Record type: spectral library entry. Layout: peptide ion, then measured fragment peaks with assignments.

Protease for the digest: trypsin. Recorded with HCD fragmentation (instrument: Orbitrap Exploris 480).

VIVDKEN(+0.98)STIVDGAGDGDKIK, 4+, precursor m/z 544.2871
101.071 19
110.072 12
120.082 8
129.067 8
129.103 41 y1-H2O
136.077 8
147.114 15 y1
166.115 12
175.120 8
183.151 15
185.166 76 a2
187.145 9
213.160 24 b2
215.104 6
215.141 8
226.121 9
331.228 6
352.195 6
366.700 5 y7 2+
402.218 9 y8 2+
430.731 21 y9 2+
432.234 32
453.267 9
469.929 12
480.250 6
488.244 25 y10 2+
496.276 7
502.279 100
522.293 8
525.960 7
537.780 17 y11 2+
539.795 10 precursor-H2O 4+
560.281 15
560.363 6
561.295 6
579.315 25
614.332 5
621.637 6 y18 3+
631.322 34
632.337 17
639.340 6
647.845 87
654.655 5 y19 3+
655.000 12
675.369 7 y6
702.356 48
704.386 34
709.860 10
732.394 36 y7
752.916 33
757.344 9
775.362 18
776.344 7
789.366 5
801.425 20
830.342 6
831.443 18
860.451 26 y9
870.432 11
888.440 23
930.505 7
975.479 35 y10
987.509 8 b9
1074.553 14 y11
Confidence in the match: high

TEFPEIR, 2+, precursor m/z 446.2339
101.071 3
102.056 2 imm. E
120.081 21 imm. F
132.102 1
140.071 7
159.077 2
168.066 5
170.045 2
173.093 3
175.119 7 y1
185.092 7
186.076 1
187.072 2
187.108 2
201.087 13
203.103 65 a2
213.087 2 b2-H2O
227.104 2 internal PE
231.067 2
231.073 1
231.098 67 b2
231.128 2
245.132 2
245.186 8
246.190 13
249.124 1
257.653 19 y4 2+
271.179 1 y2-NH3
287.180 1
288.204 22 y2
314.171 2
315.175 5
331.187 11 y5 2+
340.188 1 internal PEI
342.018 1
357.217 1
360.156 1 b3-H2O
374.172 2 internal EFP
378.167 3 b3
417.245 6 y3
497.273 5 y4-NH3
514.299 100 y4
643.359 2 y5-H2O
644.341 5 y5-NH3
661.367 98 y5
772.392 3
790.412 9 y6
Confidence in the match: very high